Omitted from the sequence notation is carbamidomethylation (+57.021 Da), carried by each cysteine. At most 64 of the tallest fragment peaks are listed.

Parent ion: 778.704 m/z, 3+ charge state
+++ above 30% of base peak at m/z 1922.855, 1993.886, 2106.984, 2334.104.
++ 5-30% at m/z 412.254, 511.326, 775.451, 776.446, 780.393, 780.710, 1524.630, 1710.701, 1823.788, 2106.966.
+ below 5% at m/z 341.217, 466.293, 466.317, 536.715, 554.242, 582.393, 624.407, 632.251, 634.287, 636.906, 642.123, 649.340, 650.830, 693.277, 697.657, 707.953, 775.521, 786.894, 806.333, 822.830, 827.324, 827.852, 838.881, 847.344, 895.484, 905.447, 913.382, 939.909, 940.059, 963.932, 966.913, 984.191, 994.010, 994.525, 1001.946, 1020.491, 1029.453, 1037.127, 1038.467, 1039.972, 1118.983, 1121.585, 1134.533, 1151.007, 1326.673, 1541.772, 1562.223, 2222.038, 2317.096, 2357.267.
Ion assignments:
634.287 y5
806.333 y7 +DG
536.715 y9++ +EH
1524.630 y13
1710.701 y15 +GE
1823.788 y16 +L
1922.855 y17 +V
1993.886 y18 +A
2106.966 y19 +I
341.217 b3 +NLI
412.254 b4 +A
511.326 b5 +V
624.407 b6 +L
847.344 y15-NH3++
963.932 b18-H2O++
2334.104 p
Possible peptides: {"NLIAVLGEHDLSEHDGDEQSR": "strong"}
Modified residues: none; Theoretical neutral mass: 2333.0884 Da; Matched intensity: 57%; Bonds covered: 9 of 20; Organism: Homo sapiens; Precursor neutral mass: 2333.090 Da

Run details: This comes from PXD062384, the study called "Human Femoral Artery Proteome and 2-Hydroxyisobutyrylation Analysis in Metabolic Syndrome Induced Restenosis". The sample was taken from Homo sapiens. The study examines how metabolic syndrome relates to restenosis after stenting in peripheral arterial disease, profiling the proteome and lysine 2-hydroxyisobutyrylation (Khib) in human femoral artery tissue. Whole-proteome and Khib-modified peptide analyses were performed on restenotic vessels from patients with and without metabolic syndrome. Digestion of the proteins employed trypsin. Data were collected on timsTOF Pro. Multiply charged fragments may be listed at their singly charged m/z, since the data were charge-deconvoluted.